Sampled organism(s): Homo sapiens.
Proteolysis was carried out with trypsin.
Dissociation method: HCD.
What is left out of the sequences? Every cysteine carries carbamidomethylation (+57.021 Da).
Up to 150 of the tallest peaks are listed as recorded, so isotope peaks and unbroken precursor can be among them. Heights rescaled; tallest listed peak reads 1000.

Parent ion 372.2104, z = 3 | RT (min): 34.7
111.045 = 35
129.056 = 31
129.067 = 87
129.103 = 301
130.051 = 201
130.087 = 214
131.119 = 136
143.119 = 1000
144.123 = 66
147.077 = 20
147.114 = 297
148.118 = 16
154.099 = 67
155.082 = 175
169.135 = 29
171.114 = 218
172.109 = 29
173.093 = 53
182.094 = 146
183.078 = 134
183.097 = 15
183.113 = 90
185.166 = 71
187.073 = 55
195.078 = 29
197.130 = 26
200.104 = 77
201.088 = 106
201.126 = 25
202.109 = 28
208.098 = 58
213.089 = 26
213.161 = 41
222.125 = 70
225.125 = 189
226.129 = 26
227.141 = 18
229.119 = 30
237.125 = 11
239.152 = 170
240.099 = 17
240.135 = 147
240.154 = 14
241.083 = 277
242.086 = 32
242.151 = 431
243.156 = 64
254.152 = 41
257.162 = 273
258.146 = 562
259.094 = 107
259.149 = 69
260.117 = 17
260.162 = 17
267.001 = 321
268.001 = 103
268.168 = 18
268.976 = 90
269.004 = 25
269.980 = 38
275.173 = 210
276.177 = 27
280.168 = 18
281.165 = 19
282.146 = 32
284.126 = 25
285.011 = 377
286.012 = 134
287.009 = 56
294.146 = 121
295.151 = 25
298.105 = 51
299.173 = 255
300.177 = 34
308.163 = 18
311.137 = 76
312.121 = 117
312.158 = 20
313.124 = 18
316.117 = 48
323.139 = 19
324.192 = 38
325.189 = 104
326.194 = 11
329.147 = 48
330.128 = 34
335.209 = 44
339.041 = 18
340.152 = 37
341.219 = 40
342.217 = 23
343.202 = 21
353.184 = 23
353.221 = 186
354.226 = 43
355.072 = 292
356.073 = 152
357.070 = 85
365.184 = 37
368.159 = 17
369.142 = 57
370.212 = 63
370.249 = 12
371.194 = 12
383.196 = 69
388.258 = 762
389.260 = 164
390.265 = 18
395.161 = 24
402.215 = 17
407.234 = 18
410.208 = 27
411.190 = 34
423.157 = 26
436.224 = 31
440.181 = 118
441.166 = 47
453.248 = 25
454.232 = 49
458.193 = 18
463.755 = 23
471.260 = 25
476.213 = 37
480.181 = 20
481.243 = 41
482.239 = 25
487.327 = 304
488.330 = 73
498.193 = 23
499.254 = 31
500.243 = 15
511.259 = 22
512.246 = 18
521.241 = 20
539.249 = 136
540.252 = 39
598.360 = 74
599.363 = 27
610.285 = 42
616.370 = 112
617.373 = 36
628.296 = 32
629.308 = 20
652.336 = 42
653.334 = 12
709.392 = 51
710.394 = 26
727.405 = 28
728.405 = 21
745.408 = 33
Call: GIQAEEVLQK
Probability: 99%
Runners-up: none in contention
Formula: C48H83N13O17
Calculated monoisotopic mass: 1113.6030 Da
Precursor error: +5.7 ppm
Source protein: Guanylate-binding protein 5 (GBP5, Q96PP8)
Position in protein: 452-461
Order not fixed by the main ion series: G1-I2
Peak identities: 129.103 (y1-H2O), 130.087 (y1-NH3), 143.119 (a2), 144.123 (a2 iso1), 147.114 (y1), 148.118 (y1 iso1), 171.114 (b2), 257.162 (y2-H2O), 258.146 (y2-NH3), 259.149 (y2-NH3 iso1), 275.173 (y2), 276.177 (y2 iso1), 281.165 (b3-H2O), 282.146 (b3-NH3), 299.173 (b3), 300.177 (b3 iso1), 311.137 (QAE-H2O internal), 329.147 (QAE internal), 341.219 (VLQ internal), 342.217 (a4), 353.184 (b4-NH3), 370.212 (b4), 370.249 (y3-H2O), 388.258 (y3), 389.260 (y3 iso1), 390.265 (y3 iso2), 458.193 (QAEE internal), 463.755 (y8-H2O^2), 471.260 (a5), 481.243 (b5-H2O), 487.327 (y4), 488.330 (y4 iso1), 499.254 (b5), 598.360 (y5-H2O), 599.363 (y5-H2O iso1), 610.285 (b6-H2O), 616.370 (y5), 617.373 (y5 iso1), 628.296 (b6), 727.405 (y6-H2O), 728.405 (y6-H2O iso1), 745.408 (y6)